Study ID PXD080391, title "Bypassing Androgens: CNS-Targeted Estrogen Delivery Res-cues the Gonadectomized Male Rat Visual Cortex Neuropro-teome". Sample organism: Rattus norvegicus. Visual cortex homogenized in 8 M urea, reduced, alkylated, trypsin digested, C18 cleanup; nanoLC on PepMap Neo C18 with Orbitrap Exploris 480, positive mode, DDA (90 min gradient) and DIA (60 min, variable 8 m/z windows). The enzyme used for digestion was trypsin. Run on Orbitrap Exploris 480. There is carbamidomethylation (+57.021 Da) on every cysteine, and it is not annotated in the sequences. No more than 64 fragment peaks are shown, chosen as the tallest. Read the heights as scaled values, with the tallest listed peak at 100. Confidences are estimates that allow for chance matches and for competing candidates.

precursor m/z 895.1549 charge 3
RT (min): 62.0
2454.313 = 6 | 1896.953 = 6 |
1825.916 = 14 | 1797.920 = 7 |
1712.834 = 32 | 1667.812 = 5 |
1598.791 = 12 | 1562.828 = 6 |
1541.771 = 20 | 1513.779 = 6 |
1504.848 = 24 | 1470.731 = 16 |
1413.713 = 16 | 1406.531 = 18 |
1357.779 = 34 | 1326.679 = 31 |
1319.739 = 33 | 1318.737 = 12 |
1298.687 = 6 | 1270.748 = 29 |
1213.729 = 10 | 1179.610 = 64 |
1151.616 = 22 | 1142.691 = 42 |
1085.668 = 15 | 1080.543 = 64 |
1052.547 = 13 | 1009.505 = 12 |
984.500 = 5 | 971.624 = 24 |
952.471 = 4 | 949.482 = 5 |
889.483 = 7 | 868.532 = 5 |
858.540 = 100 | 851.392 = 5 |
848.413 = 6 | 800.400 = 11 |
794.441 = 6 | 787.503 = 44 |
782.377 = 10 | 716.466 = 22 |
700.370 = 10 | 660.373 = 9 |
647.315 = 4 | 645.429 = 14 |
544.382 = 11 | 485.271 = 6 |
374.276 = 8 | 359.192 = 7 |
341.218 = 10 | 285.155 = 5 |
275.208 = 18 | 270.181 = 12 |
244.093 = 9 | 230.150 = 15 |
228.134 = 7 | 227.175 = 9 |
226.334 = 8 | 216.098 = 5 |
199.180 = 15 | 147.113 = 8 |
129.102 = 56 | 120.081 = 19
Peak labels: immonium F = 120.081, y1-H2O = 129.102, y1 = 147.113, int(SGA) = 216.098, int(NI) = 228.134, b2 = 230.150, int(GLV) = 270.181, y2 = 275.208, int(GNI) = 285.155, b3 = 359.192, y3 = 374.276, y5 = 544.382, y6 = 645.429, y7 = 716.466, b7 = 782.377, y8 = 787.503, b18-NH3²⁺ = 848.413, y9 = 858.540, precursor-NH3³⁺ = 889.483, y10 = 971.624, b21²⁺ = 984.500, b10 = 1009.505, a11 = 1052.547, b11 = 1080.543, y11 = 1085.668, y12 = 1142.691, a12 = 1151.616, b12 = 1179.610, y13 = 1213.729, y14 = 1270.748, a13 = 1298.687, b13 = 1326.679, y15 = 1357.779, b14 = 1413.713, b15 = 1470.731, y16 = 1504.848, a16 = 1513.779, b16 = 1541.771, b17 = 1598.791, b18 = 1712.834, a19 = 1797.920, b19 = 1825.916, b20 = 1896.953, y26 = 2454.313
Peptide candidates:
1) TKEQASHLGGAVFSGAGNIAAATGLVKK | 99%
Modifications: none | Formula: C117H195N35O37 | Precursor mass error: -0.9 ppm | Explained intensity: 83% | From protein: Beta-synuclein (Sncb, Q63754) | Location: 59-86 | Species: Rattus norvegicus | Precursor neutral mass: 2682.443 Da | Residues whose order the peaks leave open: T1-K2, Q4-H7, L8-G10, G24-L25